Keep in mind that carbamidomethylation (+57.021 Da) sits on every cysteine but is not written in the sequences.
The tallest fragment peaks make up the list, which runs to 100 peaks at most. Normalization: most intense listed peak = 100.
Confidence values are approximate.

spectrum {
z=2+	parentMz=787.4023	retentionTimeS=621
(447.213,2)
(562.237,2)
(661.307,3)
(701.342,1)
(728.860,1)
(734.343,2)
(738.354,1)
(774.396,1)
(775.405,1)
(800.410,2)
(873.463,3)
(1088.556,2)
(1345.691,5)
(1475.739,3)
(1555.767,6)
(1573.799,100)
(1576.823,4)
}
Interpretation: VQ[Deamidated]KENTVIVDGAGDK (0.95)
PTMs: deamidation on Q2 | Formula: C66H112N18O26 | Calculated mass: 1572.7995 Da | Share of listed intensity explained: 88% | Cleavages seen: 7 of 14 | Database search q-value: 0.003 | Neutral mass: 1572.790 Da | Residues whose order the peaks leave open: V1-Q2, K3-E4, N5-T6, G11-K15
Matched peaks: 447.213 y5, 562.237 y6, 661.307 y7, 701.342 b6, 728.860 y14-H2O++, 774.396 y8, 800.410 b7, 873.463 y9, 1088.556 y11, 1345.691 y13, 1573.799 precursor

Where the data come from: The peptides result from digestion with trypsin.